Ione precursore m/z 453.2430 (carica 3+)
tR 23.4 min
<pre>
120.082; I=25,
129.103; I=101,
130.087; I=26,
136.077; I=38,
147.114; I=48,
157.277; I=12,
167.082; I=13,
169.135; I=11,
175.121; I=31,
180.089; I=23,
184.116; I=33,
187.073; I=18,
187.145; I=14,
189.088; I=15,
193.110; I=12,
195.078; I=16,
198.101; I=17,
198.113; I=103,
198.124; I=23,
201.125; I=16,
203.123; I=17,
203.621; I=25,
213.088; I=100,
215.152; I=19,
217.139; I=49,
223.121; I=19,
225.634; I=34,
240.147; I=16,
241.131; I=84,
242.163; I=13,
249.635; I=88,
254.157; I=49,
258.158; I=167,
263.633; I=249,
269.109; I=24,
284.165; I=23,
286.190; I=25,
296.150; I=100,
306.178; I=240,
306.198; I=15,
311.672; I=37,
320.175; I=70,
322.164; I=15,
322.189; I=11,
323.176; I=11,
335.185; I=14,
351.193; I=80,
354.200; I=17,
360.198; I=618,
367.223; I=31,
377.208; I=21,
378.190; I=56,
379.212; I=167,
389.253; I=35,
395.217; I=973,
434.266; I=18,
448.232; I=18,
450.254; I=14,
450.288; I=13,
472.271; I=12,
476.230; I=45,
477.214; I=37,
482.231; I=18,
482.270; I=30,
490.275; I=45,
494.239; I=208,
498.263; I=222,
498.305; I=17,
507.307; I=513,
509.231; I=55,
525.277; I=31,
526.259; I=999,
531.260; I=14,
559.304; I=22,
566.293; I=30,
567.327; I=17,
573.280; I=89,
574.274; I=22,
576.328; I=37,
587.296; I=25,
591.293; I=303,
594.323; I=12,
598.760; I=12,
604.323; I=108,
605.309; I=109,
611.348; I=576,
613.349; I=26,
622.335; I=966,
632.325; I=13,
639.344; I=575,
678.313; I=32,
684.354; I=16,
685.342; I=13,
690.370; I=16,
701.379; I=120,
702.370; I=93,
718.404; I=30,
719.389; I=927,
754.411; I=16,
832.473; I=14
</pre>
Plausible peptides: {"TRHMLPN(deam)GFRK": "99%"}
PTMs: deamidation on N7
Molecular formula: C59H96N20O15S
Explained intensity: 75%
Backbone bonds with an ion: 8 of 10
Taxon: Trichoplusia ni
Labelled peaks: 120.082 F immonium; 129.103 y1-H2O; 130.087 y1-NH3; 147.114 y1; 198.113 b3^2+; 213.088 int(PN(deam)); 240.147 b2-H2O; 241.131 b2-NH3; 254.157 y4^2+; 258.158 b2; 263.633 b4^2+; 269.109 int(HM); 286.190 y2-NH3; 311.672 y5^2+; 320.175 b5^2+; 360.198 y6^2+; 367.223 a3; 377.208 b3-H2O; 378.190 b3-NH3; 395.217 b3; 450.288 y3; 476.230 int(N(deam)GFR); 498.263 a4; 507.307 y4; 509.231 b4-NH3; 526.259 b4; 573.280 int(PN(deam)GFR); 605.309 y5-NH3; 611.348 a5; 622.335 y5; 639.344 b5; 719.389 y6; 832.473 y7

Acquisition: The biological material was derived from Trichoplusia ni. The sample: strain: High Five cells; material: purified recombinant human UBR4/KCMF1/CALM1 complex with copurified insect proteins; extract: HisTrap affinity and size-exclusion purification. The peptides result from digestion with trypsin. Spectra from Orbitrap Exploris 480, fragmentation method HCD.